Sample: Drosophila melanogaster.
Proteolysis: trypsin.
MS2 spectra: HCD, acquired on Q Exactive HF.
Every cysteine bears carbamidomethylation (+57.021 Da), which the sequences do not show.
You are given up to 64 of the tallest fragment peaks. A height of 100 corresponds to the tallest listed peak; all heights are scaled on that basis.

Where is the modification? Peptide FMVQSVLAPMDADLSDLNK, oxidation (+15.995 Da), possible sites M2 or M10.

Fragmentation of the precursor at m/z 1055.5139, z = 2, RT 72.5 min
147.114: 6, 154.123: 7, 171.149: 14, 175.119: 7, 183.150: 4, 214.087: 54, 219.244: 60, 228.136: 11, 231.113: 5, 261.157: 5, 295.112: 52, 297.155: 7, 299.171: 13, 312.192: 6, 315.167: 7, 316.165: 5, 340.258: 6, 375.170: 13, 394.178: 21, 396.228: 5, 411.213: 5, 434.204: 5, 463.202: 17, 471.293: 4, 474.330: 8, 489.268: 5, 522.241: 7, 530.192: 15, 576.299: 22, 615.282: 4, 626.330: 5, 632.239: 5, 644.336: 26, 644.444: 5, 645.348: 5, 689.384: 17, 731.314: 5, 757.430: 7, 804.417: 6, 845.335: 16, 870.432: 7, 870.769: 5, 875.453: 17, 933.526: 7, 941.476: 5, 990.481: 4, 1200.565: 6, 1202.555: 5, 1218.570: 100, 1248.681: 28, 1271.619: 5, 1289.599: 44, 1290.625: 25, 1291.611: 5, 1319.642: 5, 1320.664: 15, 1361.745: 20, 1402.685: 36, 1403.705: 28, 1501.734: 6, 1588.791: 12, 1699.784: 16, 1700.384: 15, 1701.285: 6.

b2 at 295.112, b3 at 394.178 and y13 at 1402.685 will fit M2 but will not fit M10. Position of the modification: M2. Written out: FM[Oxidation]VQSVLAPMDADLSDLNK.

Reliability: near certain
Ion assignments: {"y1": 147.114, "y2": 261.157, "y4": 489.268, "y5": 576.299, "y6": 689.384, "y7": 804.417, "y8": 875.453, "y9": 990.481, "y11": 1218.570, "y12": 1289.599, "y13": 1402.685, "y14": 1501.734, "y15": 1588.791, "b2": 295.112, "b3": 394.178, "b4": 522.241, "y11-H2O": 1200.565, "b2-CH4SO": 231.113, "b7-CH4SO": 757.430, "int VQ": 228.136, "int VQS-H2O": 297.155, "int VQS": 315.167, "int M[Oxidation]VQ": 375.170, "int PMDAD": 530.192}